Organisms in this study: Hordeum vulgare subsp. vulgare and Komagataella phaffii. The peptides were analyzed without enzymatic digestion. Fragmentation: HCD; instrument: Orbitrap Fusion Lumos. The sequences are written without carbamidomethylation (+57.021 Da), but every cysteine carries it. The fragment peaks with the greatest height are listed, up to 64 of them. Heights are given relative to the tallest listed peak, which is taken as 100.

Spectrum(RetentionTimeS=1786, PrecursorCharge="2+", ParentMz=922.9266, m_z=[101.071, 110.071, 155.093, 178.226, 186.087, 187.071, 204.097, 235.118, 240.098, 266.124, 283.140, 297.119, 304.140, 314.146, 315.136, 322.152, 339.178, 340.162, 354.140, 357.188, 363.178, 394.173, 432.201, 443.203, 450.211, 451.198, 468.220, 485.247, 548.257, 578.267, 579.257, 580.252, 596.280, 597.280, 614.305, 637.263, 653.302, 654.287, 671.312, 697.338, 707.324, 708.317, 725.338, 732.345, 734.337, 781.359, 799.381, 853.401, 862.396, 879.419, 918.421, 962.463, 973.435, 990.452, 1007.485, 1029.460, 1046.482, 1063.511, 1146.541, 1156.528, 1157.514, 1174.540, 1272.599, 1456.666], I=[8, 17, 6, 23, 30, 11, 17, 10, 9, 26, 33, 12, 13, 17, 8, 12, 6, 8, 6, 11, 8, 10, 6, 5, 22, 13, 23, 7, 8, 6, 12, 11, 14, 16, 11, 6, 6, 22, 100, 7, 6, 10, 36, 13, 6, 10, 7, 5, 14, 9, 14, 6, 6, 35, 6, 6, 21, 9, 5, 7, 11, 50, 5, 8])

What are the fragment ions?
{"101.071": "immonium Q", "110.071": "immonium H", "186.087": "y2-18", "187.071": "y2-17", "204.097": "y2", "235.118": "internal-PH", "266.124": "internal-HQ", "283.140": "internal-QPG", "304.140": "b3-18", "314.146": "y3-18", "322.152": "b3", "340.162": "internal-PGQG", "363.178": "internal-PHQ", "432.201": "b4-18", "443.203": "internal-QWQ", "450.211": "b4", "451.198": "b8-17^2+", "468.220": "internal-PGQGQ", "579.257": "b10-17^2+", "596.280": "internal-PGQGQQ", "597.280": "internal-PGQWQ", "654.287": "y7-17", "671.312": "y7", "725.338": "internal-PGQWQQ", "732.345": "b7", "879.419": "y16^2+", "918.421": "b8", "1029.460": "b9-17", "1046.482": "b9", "1146.541": "a10", "1156.528": "b10-18", "1157.514": "b10-17", "1174.540": "b10", "1456.666": "b13"}

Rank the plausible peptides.
SPHQPGQWQQPGQGQQG - 0.99